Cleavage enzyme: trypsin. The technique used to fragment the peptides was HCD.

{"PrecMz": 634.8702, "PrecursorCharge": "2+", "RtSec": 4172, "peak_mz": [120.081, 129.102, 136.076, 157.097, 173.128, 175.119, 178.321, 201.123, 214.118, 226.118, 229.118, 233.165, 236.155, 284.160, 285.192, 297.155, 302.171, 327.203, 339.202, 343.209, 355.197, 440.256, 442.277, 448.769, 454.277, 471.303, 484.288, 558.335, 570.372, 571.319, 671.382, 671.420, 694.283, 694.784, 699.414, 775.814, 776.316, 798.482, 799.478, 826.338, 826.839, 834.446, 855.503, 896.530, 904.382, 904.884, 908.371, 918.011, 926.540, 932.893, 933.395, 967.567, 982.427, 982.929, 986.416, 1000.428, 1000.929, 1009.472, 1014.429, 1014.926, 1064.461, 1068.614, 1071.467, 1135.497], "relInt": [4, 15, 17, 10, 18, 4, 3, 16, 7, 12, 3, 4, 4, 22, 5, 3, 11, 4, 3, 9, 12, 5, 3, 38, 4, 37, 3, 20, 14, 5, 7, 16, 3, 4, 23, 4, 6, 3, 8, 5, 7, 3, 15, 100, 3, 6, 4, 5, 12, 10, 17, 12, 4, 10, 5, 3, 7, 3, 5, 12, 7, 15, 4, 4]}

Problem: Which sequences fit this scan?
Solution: SLTAPQLGAAAIR
Probability: 99%
Lower-ranked matches: none found

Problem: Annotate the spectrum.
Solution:
173.128	a2
175.119	y1
201.123	b2
214.118	internal-AAA
226.118	internal-PQ
284.160	b3-H2O
297.155	internal-APQ
302.171	b3
327.203	internal-AAAI
339.202	internal-PQL
355.197	b4-H2O
440.256	y9-NH3(2+)
448.769	y9(2+)
484.288	y10(2+)
558.335	y6
671.420	y7
799.478	y8
896.530	y9
967.567	y10
1068.614	y11

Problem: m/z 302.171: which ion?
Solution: That peak, m/z 302.171, is b3: the first 3 residues (SLT), charge 1+.

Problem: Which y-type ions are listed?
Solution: y1, y6, y7, y8, y9, y10 and y11.

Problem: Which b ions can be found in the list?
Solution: b2 and b3.

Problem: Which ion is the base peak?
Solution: That's y9 at m/z 896.530, in other words the last 9 residues (PQLGAAAIR), charge 1+.